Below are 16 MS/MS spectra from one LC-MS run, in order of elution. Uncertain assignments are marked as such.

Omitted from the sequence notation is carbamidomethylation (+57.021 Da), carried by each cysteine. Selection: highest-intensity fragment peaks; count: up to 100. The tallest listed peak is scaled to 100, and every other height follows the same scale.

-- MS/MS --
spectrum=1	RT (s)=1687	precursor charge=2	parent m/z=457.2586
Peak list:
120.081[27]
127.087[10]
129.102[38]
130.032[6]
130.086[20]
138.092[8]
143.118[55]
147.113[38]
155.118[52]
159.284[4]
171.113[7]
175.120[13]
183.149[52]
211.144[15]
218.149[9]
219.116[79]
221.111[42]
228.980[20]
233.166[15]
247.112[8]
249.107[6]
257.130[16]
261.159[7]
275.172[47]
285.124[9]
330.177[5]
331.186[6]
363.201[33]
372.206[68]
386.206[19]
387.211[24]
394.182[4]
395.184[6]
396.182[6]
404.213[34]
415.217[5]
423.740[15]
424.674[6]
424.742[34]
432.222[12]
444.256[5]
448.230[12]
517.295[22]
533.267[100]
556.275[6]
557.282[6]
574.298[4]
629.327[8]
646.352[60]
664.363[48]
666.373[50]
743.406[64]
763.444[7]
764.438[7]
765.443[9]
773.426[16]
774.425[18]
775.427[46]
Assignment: GLPLTQER
How sure: likely, 80%
Peak annotations: {"a2": 143.118, "b2": 171.113, "y1": 175.120, "y6-18^2": 363.201, "y6^2": 372.206, "y3": 432.222, "y4": 533.267, "y5-17": 629.327, "y5": 646.352, "y6": 743.406}
Likely also present: M[+15.9949]VFIEGAK/2 at m/z 455.74, with y1 147.113, y2 218.149, b2 247.112, y3 275.172, b3 394.182, y4 404.213, y5 517.295, y6 664.363

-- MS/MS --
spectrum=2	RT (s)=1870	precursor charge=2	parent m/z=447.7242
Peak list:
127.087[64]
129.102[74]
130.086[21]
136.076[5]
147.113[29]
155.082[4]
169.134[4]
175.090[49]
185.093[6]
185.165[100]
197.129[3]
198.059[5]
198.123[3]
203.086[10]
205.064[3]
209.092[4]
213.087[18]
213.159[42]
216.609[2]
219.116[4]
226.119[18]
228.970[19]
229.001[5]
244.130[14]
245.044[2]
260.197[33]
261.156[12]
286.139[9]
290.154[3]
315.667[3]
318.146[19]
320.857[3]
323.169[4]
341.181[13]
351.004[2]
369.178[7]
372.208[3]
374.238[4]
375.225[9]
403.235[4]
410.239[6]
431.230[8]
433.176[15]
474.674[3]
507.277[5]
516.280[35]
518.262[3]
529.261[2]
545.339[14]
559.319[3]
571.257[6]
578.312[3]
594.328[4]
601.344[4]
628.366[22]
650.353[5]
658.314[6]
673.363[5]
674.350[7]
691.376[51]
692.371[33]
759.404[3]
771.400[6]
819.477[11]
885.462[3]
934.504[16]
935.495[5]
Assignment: AMM[+15.9949]GIDIK
How sure: likely, 75%
Peak annotations: {"y1-18": 129.102, "y1-17": 130.086, "y1": 147.113, "a2": 175.090, "b2": 203.086, "y2": 260.197, "int GID": 286.139, "y3": 375.225, "int M[+15.9949]GID": 433.176, "y5": 545.339, "b6-64": 571.257, "y6-64": 628.366, "y6-18": 674.350, "y6": 692.371}
Likely also present: VIVPDKPGYLNK/3 at m/z 448.26, with b2 213.159, y2 261.156, y3 374.238, y5 594.328, y6 691.376, y7 819.477, y8 934.504

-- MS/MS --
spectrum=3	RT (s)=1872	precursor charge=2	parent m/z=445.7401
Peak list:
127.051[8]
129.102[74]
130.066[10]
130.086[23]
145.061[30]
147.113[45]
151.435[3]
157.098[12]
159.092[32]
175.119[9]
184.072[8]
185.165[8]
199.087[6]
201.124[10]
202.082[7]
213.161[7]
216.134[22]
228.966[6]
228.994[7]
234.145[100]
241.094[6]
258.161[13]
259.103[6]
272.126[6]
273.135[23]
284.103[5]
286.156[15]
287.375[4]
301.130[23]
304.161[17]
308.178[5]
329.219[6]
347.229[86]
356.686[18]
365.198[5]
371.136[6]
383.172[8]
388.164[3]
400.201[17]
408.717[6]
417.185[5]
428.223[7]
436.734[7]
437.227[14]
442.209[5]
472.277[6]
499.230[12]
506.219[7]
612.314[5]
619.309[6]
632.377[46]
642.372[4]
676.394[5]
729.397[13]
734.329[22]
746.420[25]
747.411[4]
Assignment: GSNWVLSK
How sure: likely, 70%
Peak annotations: {"b2-18": 127.051, "y1-18": 129.102, "y1-17": 130.086, "b2": 145.061, "y1": 147.113, "immonium W": 159.092, "int SN-18": 184.072, "int VL-28": 185.165, "int LS": 201.124, "int SN": 202.082, "int VL": 213.161, "y2-18": 216.134, "y2": 234.145, "b3-18": 241.094, "int WV-28": 258.161, "b3": 259.103, "int NW-28": 273.135, "int WV": 286.156, "int NW": 301.130, "y5-17^2": 308.178, "y3-18": 329.219, "y3": 347.229, "y6-17^2": 365.198, "int SNW": 388.164, "int NWV": 400.201, "y7-17^2": 408.717, "parent-18^2": 436.734, "parent-17^2": 437.227, "y5": 632.377, "y6-17": 729.397, "y6": 746.420}

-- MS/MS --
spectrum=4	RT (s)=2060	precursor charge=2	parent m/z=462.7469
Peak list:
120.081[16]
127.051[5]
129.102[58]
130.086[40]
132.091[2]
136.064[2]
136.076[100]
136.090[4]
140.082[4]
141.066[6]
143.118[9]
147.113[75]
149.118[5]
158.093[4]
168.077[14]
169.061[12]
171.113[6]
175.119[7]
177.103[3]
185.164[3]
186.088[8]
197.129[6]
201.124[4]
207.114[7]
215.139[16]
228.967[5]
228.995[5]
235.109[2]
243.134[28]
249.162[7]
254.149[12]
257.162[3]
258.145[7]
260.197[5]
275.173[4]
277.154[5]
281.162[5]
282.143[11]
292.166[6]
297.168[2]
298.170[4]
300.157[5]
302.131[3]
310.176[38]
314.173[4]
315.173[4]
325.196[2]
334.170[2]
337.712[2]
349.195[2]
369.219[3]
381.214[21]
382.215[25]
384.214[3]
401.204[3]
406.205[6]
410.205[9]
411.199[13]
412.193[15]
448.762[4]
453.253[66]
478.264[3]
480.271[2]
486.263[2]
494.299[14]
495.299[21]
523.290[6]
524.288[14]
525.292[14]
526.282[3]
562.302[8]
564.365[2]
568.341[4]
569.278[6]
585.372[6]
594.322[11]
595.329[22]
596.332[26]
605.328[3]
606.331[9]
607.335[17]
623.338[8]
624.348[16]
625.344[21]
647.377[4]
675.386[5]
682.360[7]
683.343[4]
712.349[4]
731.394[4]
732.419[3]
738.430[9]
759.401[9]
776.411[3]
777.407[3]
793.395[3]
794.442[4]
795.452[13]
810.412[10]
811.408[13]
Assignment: IELYMQK
How sure: very likely, 95%
Modifications: none; Explained intensity: 33%; Bonds covered: 6 of 6
Peak annotations: {"y1-18": 129.102, "y1-17": 130.086, "immonium Y": 136.076, "y1": 147.113, "a2": 215.139, "b2": 243.134, "y2-18": 257.162, "y2-17": 258.145, "y2": 275.173, "y3": 406.205, "y4": 569.278, "y5": 682.360, "y6-18": 793.395, "y6": 811.408}

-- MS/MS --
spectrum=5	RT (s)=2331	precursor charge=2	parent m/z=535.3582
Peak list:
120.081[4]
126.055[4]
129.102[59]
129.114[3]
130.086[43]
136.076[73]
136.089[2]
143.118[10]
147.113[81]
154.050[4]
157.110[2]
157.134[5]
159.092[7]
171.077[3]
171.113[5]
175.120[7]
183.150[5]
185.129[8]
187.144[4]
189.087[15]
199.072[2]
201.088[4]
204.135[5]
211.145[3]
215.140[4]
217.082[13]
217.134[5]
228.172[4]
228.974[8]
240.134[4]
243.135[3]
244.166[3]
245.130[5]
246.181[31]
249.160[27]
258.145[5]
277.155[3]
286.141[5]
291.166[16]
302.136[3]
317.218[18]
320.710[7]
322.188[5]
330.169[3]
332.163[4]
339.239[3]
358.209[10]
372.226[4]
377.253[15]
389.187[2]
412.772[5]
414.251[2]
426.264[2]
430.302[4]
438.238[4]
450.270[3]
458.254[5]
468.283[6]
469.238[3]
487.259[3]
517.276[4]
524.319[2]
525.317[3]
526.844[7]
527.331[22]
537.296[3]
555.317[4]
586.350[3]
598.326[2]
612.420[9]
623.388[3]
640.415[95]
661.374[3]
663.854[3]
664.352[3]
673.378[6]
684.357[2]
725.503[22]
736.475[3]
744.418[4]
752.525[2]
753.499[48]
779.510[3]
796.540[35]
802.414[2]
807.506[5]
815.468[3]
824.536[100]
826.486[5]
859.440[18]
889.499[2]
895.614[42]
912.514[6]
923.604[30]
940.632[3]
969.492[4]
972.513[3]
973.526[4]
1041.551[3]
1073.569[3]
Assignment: IKERILAVK
How sure: likely, 65%
Alternatives: IKREILAVK (long shot, 5%)
Peak annotations (best match): {"y1-18": 129.102, "immonium R": 129.114, "y1-17": 130.086, "int AV-28": 143.118, "y1": 147.113, "int LA-28": 157.134, "int AV": 171.113, "int LA": 185.129, "y2-18": 228.172, "int KE-18": 240.134, "y2": 246.181, "int KE": 258.145, "y3": 317.218, "b5^2": 320.710, "b6^2": 377.253, "b7^2": 412.772, "y4": 430.302, "parent-17^2": 526.844, "b4": 527.331, "a5": 612.420, "b5-17": 623.388, "b5": 640.415, "a6": 725.503, "b6-17": 736.475, "b6": 753.499, "a7": 796.540, "b7-17": 807.506, "b7": 824.536, "a8": 895.614, "b8": 923.604}
Likely also present: SELAETIGESKPWR/3 at m/z 534.94, with y1 175.120, b2 217.082, b3 330.169, y3 458.254, y4 586.350, y5 673.378, y7 859.440, y9 1073.569

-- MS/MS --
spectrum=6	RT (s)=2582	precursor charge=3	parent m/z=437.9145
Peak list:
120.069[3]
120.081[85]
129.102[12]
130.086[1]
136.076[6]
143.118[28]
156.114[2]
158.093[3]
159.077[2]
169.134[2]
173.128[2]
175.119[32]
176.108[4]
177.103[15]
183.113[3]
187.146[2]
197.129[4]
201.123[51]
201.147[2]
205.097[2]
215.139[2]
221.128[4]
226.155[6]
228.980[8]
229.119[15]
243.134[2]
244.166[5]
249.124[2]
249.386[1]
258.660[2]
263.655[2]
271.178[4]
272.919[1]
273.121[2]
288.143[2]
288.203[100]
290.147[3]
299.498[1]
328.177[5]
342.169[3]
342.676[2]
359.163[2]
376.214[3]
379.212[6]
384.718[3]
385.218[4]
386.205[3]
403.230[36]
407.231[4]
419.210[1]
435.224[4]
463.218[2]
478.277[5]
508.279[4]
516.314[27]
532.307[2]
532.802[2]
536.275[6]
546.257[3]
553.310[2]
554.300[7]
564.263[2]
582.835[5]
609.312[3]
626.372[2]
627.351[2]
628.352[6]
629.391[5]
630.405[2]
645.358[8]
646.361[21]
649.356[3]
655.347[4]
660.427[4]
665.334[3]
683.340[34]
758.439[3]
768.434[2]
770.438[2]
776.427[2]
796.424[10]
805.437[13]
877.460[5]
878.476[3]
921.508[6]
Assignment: unidentified

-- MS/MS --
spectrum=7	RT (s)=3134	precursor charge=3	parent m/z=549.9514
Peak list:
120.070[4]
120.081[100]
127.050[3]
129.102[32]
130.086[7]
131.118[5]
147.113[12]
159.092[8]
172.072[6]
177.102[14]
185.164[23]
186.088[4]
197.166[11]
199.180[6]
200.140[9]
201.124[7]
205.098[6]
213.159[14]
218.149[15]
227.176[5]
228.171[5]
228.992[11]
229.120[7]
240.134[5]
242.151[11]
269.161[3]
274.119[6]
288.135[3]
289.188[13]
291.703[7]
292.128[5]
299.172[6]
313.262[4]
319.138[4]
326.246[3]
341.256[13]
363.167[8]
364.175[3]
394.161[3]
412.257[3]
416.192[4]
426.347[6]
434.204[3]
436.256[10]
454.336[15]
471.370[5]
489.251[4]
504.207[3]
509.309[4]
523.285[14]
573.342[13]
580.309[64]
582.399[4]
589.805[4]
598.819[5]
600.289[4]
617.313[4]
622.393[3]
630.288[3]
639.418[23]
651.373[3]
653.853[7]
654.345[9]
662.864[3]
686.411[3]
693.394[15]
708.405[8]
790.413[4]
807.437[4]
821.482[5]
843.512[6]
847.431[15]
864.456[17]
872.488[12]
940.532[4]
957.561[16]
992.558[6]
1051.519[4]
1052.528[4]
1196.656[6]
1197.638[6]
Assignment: no peptide assigned

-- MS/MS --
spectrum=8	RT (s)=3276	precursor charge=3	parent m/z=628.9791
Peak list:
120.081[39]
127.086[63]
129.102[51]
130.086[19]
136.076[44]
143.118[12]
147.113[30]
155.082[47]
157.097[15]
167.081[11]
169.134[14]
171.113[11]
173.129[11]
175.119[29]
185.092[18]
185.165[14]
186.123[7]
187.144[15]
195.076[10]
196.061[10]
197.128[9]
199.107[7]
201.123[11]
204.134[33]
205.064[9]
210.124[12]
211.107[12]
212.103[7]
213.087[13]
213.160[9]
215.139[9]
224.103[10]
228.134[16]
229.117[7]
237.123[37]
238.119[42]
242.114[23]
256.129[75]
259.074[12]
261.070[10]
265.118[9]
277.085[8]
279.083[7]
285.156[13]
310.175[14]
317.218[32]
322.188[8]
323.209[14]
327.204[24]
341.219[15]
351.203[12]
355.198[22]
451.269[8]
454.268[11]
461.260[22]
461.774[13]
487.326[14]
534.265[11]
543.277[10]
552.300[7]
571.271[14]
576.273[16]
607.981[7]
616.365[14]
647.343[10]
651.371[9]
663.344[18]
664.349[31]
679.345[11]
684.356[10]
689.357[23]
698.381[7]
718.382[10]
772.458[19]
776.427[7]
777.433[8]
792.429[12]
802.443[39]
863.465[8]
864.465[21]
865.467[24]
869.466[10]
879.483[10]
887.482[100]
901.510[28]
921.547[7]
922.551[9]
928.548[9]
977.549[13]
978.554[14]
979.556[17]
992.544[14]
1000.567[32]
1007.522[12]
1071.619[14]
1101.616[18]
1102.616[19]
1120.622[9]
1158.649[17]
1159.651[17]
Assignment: M[+15.9949]GEDSTKLQDIVELYK
How sure: very likely, 90%
Modifications: oxidation on M1; Explained intensity: 13%; Bonds covered: 8 of 15
Peak annotations: {"y1-18": 129.102, "y1-17": 130.086, "immonium Y": 136.076, "y1": 147.113, "b2": 205.064, "y2": 310.175, "y4": 552.300, "y5": 651.371, "y13^2": 776.427, "y7": 879.483, "y9-18": 1102.616, "y9": 1120.622}

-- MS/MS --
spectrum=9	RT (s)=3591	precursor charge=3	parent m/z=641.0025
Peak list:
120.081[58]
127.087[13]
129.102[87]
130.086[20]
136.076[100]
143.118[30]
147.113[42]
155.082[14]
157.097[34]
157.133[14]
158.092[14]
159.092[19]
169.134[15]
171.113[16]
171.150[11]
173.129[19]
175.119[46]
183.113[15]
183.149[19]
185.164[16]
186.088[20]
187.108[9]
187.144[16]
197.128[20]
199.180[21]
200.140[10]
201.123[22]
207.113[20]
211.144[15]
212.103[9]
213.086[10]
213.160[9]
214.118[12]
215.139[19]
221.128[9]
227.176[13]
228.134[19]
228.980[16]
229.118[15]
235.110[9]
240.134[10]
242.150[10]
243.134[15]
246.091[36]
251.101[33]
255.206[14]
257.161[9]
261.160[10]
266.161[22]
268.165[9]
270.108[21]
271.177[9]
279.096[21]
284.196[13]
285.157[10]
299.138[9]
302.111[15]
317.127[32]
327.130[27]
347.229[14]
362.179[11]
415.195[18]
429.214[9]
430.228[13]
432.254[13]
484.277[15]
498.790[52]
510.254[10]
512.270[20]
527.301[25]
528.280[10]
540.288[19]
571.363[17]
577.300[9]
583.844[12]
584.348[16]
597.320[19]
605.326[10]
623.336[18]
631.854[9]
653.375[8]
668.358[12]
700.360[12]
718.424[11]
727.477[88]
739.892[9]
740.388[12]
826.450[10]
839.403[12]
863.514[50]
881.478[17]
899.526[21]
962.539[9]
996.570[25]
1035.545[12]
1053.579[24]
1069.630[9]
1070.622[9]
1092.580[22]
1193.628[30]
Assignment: MNALGAGITGGDPLLHLDR
How sure: very likely, 95%
Modifications: none; Explained intensity: 15%; Bonds covered: 9 of 18
Peak annotations: {"y1-17": 158.092, "y1": 175.119, "b2": 246.091, "b3": 317.127, "y7^2": 432.254, "y4": 540.288, "y11^2": 597.320, "y5": 653.375, "y7": 863.514, "y9": 1035.545, "y10": 1092.580, "y11": 1193.628}

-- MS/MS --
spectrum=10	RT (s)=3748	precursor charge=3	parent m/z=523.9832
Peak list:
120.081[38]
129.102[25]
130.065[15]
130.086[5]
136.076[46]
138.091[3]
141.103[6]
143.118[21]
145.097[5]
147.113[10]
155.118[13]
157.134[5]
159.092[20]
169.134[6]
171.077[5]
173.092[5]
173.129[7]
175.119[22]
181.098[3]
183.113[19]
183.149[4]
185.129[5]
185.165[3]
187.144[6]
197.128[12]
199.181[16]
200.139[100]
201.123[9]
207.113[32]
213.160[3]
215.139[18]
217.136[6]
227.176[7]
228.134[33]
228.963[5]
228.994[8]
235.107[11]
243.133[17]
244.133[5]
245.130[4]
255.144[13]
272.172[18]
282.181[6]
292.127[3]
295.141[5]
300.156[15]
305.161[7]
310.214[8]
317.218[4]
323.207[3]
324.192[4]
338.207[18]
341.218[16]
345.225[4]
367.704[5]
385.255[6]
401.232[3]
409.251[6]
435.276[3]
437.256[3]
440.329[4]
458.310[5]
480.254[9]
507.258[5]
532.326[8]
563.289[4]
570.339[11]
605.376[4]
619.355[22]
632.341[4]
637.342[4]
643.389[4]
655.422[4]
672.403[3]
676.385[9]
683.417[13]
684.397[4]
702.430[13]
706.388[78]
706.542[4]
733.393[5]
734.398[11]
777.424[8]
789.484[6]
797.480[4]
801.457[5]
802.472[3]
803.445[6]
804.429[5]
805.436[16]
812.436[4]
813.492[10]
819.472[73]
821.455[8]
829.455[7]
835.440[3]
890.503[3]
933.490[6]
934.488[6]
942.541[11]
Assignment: KLVVIDEAPFLLGR
How sure: likely, 65%
Peak annotations: {"immonium F": 120.081, "y1": 175.119, "y3": 345.225, "b4": 440.329, "y4": 458.310, "y5": 605.376, "y6": 702.430, "b7": 797.480}
Likely also present: RVVSQLLTLMDGIK/3 at m/z 524.98, with y1 147.113, y3 317.218, y5 563.289, b5 570.339, b6 683.417, y7 777.424, y8 890.503

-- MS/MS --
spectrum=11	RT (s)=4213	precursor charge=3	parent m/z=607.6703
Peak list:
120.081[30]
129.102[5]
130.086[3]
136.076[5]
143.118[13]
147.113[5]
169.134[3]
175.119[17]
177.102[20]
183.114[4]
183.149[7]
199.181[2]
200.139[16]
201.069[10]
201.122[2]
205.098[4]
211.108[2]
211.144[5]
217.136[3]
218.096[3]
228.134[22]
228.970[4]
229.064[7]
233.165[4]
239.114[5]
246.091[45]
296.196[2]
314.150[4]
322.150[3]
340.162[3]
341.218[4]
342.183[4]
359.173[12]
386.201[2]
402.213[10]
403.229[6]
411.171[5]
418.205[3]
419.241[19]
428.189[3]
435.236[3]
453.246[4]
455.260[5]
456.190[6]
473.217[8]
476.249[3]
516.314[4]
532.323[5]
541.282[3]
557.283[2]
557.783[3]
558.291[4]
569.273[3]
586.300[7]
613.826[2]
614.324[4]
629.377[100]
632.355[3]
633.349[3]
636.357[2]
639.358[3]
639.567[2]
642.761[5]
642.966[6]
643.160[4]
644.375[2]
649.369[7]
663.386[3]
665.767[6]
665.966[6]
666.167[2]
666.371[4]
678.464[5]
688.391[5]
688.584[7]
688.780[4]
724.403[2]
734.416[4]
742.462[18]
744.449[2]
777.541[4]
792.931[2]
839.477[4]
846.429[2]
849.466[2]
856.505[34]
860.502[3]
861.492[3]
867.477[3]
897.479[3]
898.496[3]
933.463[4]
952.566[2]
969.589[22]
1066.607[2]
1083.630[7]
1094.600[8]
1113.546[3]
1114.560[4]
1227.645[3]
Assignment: no peptide assigned
A peptide near this m/z would explain some peaks: LRPLVVVLSSDLLGGER/3 at m/z 608.36, with y1 175.119, y4 418.205, y6 644.375, b6 678.464, y8 846.429, y9 933.463

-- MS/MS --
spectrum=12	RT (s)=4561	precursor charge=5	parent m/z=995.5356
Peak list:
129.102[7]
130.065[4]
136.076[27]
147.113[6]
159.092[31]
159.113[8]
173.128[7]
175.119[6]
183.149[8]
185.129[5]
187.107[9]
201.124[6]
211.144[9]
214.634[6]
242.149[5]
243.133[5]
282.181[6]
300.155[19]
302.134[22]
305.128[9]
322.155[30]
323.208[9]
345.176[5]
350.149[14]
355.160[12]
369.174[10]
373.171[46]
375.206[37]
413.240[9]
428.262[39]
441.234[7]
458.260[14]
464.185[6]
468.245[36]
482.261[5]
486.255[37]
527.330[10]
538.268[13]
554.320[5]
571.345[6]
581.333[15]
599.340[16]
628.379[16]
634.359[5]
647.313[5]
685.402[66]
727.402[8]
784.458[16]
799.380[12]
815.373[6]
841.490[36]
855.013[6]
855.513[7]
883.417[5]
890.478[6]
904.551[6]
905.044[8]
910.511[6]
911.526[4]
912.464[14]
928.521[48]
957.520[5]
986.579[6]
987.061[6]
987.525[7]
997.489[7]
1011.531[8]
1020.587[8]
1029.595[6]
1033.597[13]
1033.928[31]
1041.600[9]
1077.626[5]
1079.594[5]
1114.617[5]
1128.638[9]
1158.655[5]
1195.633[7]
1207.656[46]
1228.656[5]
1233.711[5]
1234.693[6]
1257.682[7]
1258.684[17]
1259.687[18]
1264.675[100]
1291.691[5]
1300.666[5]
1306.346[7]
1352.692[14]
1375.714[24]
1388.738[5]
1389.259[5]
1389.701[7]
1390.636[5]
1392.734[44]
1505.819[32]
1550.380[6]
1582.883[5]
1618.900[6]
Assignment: none found

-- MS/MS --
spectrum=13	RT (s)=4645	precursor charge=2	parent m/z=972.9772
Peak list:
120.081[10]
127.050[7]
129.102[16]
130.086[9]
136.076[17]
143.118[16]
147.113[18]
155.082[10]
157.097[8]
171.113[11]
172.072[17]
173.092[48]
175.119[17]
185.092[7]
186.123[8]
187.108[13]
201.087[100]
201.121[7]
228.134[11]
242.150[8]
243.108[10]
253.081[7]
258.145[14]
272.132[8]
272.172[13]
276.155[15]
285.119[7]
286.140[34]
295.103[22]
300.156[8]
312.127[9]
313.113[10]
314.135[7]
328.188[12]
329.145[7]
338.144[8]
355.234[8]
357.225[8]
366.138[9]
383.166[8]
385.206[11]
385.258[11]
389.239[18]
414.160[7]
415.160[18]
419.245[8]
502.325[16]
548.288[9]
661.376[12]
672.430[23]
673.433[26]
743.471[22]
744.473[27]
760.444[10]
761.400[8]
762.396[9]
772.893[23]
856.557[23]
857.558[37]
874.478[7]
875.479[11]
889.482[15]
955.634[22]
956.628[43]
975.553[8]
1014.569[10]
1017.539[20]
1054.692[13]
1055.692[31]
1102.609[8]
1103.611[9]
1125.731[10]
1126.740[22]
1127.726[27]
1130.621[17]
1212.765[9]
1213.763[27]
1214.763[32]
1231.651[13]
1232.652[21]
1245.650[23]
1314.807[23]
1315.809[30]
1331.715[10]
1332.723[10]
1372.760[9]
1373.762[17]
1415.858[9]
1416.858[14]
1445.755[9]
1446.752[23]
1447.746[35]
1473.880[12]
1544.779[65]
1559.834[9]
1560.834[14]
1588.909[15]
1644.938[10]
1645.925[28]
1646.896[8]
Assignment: not identified

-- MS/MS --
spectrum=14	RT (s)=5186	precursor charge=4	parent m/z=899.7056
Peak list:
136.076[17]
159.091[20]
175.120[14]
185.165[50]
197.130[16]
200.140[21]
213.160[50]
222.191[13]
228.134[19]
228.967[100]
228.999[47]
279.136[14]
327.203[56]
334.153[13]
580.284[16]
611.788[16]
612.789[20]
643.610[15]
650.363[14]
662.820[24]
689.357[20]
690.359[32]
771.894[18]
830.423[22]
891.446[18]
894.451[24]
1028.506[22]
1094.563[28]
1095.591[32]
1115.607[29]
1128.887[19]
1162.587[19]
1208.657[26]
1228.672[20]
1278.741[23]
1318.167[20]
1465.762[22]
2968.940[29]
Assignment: unassigned

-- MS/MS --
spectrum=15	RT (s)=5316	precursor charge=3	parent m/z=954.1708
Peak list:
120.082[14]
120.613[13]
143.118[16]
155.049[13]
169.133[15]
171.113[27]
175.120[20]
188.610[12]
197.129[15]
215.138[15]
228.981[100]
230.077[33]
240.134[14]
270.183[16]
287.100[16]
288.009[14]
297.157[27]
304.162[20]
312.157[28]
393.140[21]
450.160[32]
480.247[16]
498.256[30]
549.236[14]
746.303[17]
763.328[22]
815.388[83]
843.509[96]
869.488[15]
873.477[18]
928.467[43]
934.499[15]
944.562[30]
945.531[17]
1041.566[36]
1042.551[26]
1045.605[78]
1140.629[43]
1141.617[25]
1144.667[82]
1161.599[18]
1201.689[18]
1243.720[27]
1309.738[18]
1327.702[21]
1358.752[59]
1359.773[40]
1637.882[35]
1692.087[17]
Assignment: none found

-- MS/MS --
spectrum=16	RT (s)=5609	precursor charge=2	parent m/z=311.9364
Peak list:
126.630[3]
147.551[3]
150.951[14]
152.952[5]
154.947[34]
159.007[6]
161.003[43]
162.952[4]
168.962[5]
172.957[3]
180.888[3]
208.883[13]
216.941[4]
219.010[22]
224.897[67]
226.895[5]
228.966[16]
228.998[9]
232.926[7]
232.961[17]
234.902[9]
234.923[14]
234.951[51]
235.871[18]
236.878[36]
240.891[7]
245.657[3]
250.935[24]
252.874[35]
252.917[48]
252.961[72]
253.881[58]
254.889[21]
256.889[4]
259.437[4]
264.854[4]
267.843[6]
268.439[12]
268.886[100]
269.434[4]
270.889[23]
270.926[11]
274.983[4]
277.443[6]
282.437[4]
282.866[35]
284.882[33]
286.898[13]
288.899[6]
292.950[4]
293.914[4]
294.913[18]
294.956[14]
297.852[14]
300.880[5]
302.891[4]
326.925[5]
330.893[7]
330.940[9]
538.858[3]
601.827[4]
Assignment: no peptide assigned

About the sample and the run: Sample details: organism: Metallosphaera javensis; material: whole cells; treatment: none (host monoculture). For digestion, trypsin was used. Instrument and fragmentation method: Orbitrap Exploris 480, HCD.